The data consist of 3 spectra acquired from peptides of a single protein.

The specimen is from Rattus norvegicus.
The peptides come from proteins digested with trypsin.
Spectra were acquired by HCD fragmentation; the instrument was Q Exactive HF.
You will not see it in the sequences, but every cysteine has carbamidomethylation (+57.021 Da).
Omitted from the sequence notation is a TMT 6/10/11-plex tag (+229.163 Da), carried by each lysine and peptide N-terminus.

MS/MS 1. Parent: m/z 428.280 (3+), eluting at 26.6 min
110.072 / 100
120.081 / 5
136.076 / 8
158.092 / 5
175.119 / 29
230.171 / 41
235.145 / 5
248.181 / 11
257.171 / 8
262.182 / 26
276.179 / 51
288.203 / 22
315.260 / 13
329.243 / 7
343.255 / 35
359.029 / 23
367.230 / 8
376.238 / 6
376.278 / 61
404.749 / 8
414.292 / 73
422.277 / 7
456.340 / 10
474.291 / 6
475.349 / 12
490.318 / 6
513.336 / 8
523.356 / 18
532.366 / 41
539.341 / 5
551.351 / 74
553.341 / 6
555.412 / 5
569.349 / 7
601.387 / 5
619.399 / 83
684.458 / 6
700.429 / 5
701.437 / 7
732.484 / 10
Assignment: IAHLSGVK
Match confidence: 99%
Alternatives: n/a
Annotated peaks:
| m/z | ion |
|---|---|
| 110.072 | imm H |
| 230.171 | whole tag |
| 276.179 | b3(2+) |
| 315.260 | a1 |
| 343.255 | b1 |
| 367.230 | b5-H2O(2+) |
| 376.238 | b5(2+) |
| 376.278 | y1 |
| 404.749 | b6(2+) |
| 414.292 | b2 |
| 422.277 | precursor-H2O(3+) |
| 475.349 | y2 |
| 523.356 | a3 |
| 532.366 | y3 |
| 551.351 | b3 |
| 601.387 | y4-H2O |
| 619.399 | y4 |
| 732.484 | y5 |

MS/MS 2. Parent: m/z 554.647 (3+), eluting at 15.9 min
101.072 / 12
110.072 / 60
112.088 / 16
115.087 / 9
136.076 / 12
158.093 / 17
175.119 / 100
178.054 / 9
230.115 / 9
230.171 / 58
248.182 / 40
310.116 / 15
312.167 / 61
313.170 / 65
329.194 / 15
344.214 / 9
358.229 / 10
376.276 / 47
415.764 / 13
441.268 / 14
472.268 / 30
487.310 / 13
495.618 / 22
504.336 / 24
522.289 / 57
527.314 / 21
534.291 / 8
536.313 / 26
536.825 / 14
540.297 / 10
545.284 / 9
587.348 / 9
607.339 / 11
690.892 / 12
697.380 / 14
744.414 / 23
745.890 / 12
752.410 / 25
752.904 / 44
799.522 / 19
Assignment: NKELETAQDR
Match confidence: 98%
Alternatives: n/a
Annotated peaks:
| m/z | ion |
|---|---|
| 101.072 | imm Q |
| 112.088 | imm R-NH3 |
| 158.093 | y1-NH3 |
| 175.119 | y1 |
| 230.171 | whole tag |
| 344.214 | b1 |
| 415.764 | b3(2+) |
| 536.825 | b5(2+) |
| 587.348 | b6(2+) |
| 744.414 | b9(2+) |

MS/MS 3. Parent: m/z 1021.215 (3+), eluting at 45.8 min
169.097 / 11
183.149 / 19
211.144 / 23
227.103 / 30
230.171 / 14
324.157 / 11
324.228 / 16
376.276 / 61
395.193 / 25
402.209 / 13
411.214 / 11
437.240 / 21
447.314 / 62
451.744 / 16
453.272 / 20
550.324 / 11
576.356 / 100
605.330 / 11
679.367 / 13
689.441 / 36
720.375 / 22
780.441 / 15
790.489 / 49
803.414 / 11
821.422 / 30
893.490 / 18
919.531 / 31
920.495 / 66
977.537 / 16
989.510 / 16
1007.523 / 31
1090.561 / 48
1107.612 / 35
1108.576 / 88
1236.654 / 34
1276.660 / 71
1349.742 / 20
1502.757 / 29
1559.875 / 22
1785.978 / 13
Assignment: SSTSQTVSTPAPEPIIESTETIEAK
Match confidence: 99%
Alternatives: n/a
Annotated peaks:
| m/z | ion |
|---|---|
| 169.097 | internal PA |
| 183.149 | internal PI-CO |
| 211.144 | internal PI |
| 227.103 | internal PE |
| 230.171 | whole tag |
| 324.157 | internal PEP |
| 324.228 | internal PII |
| 376.276 | y1 |
| 395.193 | internal PAPE |
| 437.240 | internal PEPI |
| 447.314 | y2 |
| 453.272 | internal EPII |
| 550.324 | internal PEPII |
| 576.356 | y3 |
| 605.330 | internal PAPEPI |
| 679.367 | internal PEPIIE |
| 689.441 | y4 |
| 720.375 | b5 |
| 780.441 | y12(2+) |
| 790.489 | y5 |
| 803.414 | b6-H2O |
| 821.422 | b6 |
| 893.490 | y14(2+) |
| 919.531 | y6 |
| 920.495 | b7 |
| 977.537 | y16(2+) |
| 989.510 | b8-H2O |
| 1007.523 | b8 |
| 1090.561 | b9-H2O |
| 1107.612 | y8 |
| 1108.576 | b9 |
| 1236.654 | y9 |
| 1276.660 | b11 |
| 1349.742 | y10 |
| 1502.757 | b13 |
| 1559.875 | y12 |
| 1785.978 | y14 |

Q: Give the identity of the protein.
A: Nucleoprotein TPR (Tpr, F1MA98).